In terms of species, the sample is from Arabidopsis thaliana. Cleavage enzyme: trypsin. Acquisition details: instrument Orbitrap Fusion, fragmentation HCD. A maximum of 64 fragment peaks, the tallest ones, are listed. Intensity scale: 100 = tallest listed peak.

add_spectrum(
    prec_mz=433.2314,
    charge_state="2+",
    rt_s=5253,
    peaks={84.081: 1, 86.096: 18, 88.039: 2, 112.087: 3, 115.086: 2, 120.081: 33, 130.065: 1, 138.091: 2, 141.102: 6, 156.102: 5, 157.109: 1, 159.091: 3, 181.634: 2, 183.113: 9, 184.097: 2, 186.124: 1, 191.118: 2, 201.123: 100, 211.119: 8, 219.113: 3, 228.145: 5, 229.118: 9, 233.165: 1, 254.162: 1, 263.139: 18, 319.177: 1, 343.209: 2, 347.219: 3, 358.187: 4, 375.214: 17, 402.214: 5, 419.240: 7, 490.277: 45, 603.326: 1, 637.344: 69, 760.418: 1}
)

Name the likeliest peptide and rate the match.
* DLFARPF [0.90]

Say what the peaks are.
m/z 201.123: a2
m/z 637.344: y5
m/z 490.277: y4
m/z 120.081: Imm-F
m/z 263.139: y2
m/z 86.096: Imm-L/I
m/z 375.214: internal FAR
m/z 229.118: b2
m/z 419.240: y3
m/z 228.145: internal AR
m/z 402.214: y3-NH3
m/z 219.113: internal FA
m/z 112.087: Imm-R-NH3
m/z 191.118: internal FA-CO
m/z 88.039: a1
m/z 319.177: y5++
m/z 254.162: internal RP
m/z 603.326: b5